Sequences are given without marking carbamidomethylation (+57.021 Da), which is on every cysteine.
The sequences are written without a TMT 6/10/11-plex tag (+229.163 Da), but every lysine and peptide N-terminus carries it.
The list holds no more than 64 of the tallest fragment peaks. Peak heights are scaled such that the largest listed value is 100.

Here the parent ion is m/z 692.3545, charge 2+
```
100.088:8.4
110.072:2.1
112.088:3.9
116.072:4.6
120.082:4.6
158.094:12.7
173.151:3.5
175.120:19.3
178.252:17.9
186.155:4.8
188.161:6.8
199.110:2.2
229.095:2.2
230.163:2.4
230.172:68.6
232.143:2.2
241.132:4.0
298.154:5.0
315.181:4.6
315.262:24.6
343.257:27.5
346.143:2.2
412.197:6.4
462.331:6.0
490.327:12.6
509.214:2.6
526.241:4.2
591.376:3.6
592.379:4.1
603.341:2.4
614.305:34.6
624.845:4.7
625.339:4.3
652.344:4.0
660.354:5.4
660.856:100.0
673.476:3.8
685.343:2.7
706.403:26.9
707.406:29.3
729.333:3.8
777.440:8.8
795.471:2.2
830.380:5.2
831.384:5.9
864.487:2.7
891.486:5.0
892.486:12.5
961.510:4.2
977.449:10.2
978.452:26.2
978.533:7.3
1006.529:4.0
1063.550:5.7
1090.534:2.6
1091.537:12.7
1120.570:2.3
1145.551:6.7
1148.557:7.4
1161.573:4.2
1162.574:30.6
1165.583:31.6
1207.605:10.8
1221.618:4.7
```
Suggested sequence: LFTDANNGM[Oxidation]R 99%
Explained intensity: 41%
Cleavages seen: 7 of 9
Neutral mass: 1382.694 Da
Stretches of unproven order: N7-M9
Fragment assignments:
112.088  imm. R-NH3
120.082  imm. F
158.094  y1-NH3
175.120  y1
230.172  whole tag
315.181  y3-CH4SO
315.262  a1
343.257  b1
462.331  a2
490.327  b2
591.376  b3
614.305  y6-CH4SO
660.354  prec-CH4SO^2
706.403  b4
729.333  y7-CH4SO
777.440  b5
830.380  y8-CH4SO
891.486  b6
977.449  y9-CH4SO

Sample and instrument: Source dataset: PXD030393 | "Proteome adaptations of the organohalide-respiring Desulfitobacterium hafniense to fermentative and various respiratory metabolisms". Source species: Desulfitobacterium hafniense DCB-2. The sample: strain: DCB-2; material: cells; extract: OFF-Gel peptide fraction; fraction: 05. Digestion of the proteins employed trypsin. The fragmentation method was HCD, and the measurements were made on Orbitrap Fusion Lumos.